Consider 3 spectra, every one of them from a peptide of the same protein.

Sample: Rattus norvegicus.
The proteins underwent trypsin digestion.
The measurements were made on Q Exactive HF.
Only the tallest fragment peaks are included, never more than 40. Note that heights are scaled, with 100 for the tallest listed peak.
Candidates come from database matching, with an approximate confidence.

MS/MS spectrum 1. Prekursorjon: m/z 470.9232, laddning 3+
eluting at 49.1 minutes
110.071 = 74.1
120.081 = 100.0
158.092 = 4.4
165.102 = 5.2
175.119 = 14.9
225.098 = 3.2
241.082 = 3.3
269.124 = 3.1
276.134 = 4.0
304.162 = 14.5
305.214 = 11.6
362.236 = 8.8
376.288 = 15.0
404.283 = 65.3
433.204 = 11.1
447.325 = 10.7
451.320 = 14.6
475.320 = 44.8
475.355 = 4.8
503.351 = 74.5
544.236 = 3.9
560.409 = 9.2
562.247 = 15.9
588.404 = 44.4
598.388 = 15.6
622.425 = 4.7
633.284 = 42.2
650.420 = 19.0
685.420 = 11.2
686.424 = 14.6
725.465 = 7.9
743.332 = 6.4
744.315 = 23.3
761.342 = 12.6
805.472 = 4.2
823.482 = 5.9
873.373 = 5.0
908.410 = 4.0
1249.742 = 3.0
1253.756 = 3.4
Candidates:
* (tmtpro)-VVFQAEEER, almost certain, 99%
Peak annotations:
110.071 = 74.1 (n/a)
120.081 = 100.0 (imm. F)
158.092 = 4.4 (y_1-NH3)
165.102 = 5.2 (n/a)
175.119 = 14.9 (y_1)
225.098 = 3.2 (n/a)
241.082 = 3.3 (n/a)
269.124 = 3.1 (n/a)
276.134 = 4.0 (int. FQ)
304.162 = 14.5 (y_2)
305.214 = 11.6 (intact tag)
362.236 = 8.8 (n/a)
376.288 = 15.0 (a_1)
404.283 = 65.3 (b_1)
433.204 = 11.1 (y_3)
447.325 = 10.7 (n/a)
451.320 = 14.6 (n/a)
475.320 = 44.8 (n/a)
475.355 = 4.8 (a_2)
503.351 = 74.5 (b_2)
544.236 = 3.9 (y_4-H2O)
560.409 = 9.2 (n/a)
562.247 = 15.9 (y_4)
588.404 = 44.4 (n/a)
598.388 = 15.6 (n/a)
622.425 = 4.7 (a_3)
633.284 = 42.2 (y_5)
650.420 = 19.0 (b_3)
685.420 = 11.2 (n/a)
686.424 = 14.6 (n/a)
725.465 = 7.9 (n/a)
743.332 = 6.4 (y_6-H2O)
744.315 = 23.3 (y_6-NH3)
761.342 = 12.6 (y_6)
805.472 = 4.2 (n/a)
823.482 = 5.9 (n/a)
873.373 = 5.0 (n/a)
908.410 = 4.0 (y_7)
1249.742 = 3.0 (n/a)
1253.756 = 3.4 (n/a)

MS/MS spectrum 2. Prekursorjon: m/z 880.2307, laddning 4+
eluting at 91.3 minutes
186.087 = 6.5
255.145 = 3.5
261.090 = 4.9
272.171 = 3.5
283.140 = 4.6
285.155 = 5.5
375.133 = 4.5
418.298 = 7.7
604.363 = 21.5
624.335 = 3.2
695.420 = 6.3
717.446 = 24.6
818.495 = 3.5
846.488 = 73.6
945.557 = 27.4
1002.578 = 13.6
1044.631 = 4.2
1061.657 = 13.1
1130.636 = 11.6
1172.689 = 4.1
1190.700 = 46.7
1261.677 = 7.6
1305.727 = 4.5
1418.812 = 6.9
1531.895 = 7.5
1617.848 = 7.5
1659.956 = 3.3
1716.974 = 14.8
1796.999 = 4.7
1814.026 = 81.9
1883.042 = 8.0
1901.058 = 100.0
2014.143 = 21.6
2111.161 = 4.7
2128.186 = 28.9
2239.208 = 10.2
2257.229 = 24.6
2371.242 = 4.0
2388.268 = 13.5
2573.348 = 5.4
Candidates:
* (tmtpro)-IGELEVGQMENISPGQIIDEPIRPVNIPR, almost certain, 99%
Peak annotations:
186.087 = 6.5 (int. GQ)
255.145 = 3.5 (y_2-NH3)
261.090 = 4.9 (int. ME)
272.171 = 3.5 (y_2)
283.140 = 4.6 (int. PGQ)
285.155 = 5.5 (int. VGQ)
375.133 = 4.5 (int. MEN)
418.298 = 7.7 (b_1)
604.363 = 21.5 (b_3)
624.335 = 3.2 (int. PGQIID)
695.420 = 6.3 (y_6)
717.446 = 24.6 (b_4)
818.495 = 3.5 (a_5)
846.488 = 73.6 (b_5)
945.557 = 27.4 (b_6)
1002.578 = 13.6 (b_7)
1044.631 = 4.2 (y_9-NH3)
1061.657 = 13.1 (y_9)
1130.636 = 11.6 (b_8)
1172.689 = 4.1 (y_10-H2O)
1190.700 = 46.7 (y_10)
1261.677 = 7.6 (b_9)
1305.727 = 4.5 (y_11)
1418.812 = 6.9 (y_12)
1531.895 = 7.5 (y_13)
1617.848 = 7.5 (b_12)
1659.956 = 3.3 (y_14)
1716.974 = 14.8 (y_15)
1796.999 = 4.7 (y_16-NH3)
1814.026 = 81.9 (y_16)
1883.042 = 8.0 (y_17-H2O)
1901.058 = 100.0 (y_17)
2014.143 = 21.6 (y_18)
2111.161 = 4.7 (y_19-NH3)
2128.186 = 28.9 (y_19)
2239.208 = 10.2 (y_20-H2O)
2257.229 = 24.6 (y_20)
2371.242 = 4.0 (y_21-NH3)
2388.268 = 13.5 (y_21)
2573.348 = 5.4 (y_23)

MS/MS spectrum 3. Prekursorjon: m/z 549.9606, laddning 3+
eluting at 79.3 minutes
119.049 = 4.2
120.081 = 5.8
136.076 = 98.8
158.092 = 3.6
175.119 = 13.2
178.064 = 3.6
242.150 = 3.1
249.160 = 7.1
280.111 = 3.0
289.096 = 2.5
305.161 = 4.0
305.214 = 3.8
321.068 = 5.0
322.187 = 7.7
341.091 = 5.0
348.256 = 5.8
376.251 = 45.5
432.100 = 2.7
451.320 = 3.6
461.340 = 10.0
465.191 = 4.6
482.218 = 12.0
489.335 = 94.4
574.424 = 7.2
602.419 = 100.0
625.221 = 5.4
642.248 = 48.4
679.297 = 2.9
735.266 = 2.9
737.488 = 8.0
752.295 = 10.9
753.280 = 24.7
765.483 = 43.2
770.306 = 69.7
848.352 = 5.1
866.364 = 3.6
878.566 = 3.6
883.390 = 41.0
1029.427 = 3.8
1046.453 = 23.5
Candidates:
* (tmtpro)-AIIYLQC(cam)C(cam)FR, almost certain, 99%
Peak annotations:
119.049 = 4.2 (n/a)
120.081 = 5.8 (imm. F)
136.076 = 98.8 (imm. Y)
158.092 = 3.6 (y_1-NH3)
175.119 = 13.2 (y_1)
178.064 = 3.6 (n/a)
242.150 = 3.1 (int. LQ)
249.160 = 7.1 (n/a)
280.111 = 3.0 (n/a)
289.096 = 2.5 (int. QC(cam))
305.161 = 4.0 (y_2-NH3)
305.214 = 3.8 (intact tag)
321.068 = 5.0 (int. C(cam)C(cam))
322.187 = 7.7 (y_2)
341.091 = 5.0 (n/a)
348.256 = 5.8 (a_1)
376.251 = 45.5 (b_1)
432.100 = 2.7 (n/a)
451.320 = 3.6 (n/a)
461.340 = 10.0 (a_2)
465.191 = 4.6 (y_3-NH3)
482.218 = 12.0 (y_3)
489.335 = 94.4 (b_2)
574.424 = 7.2 (a_3)
602.419 = 100.0 (b_3)
625.221 = 5.4 (y_4-NH3)
642.248 = 48.4 (y_4)
679.297 = 2.9 (n/a)
735.266 = 2.9 (n/a)
737.488 = 8.0 (a_4)
752.295 = 10.9 (n/a)
753.280 = 24.7 (y_5-NH3)
765.483 = 43.2 (b_4)
770.306 = 69.7 (y_5)
848.352 = 5.1 (n/a)
866.364 = 3.6 (y_6-NH3)
878.566 = 3.6 (b_5)
883.390 = 41.0 (y_6)
1029.427 = 3.8 (y_7-NH3)
1046.453 = 23.5 (y_7)

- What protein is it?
  Unconventional myosin-Va (Myo5a, Q9QYF3).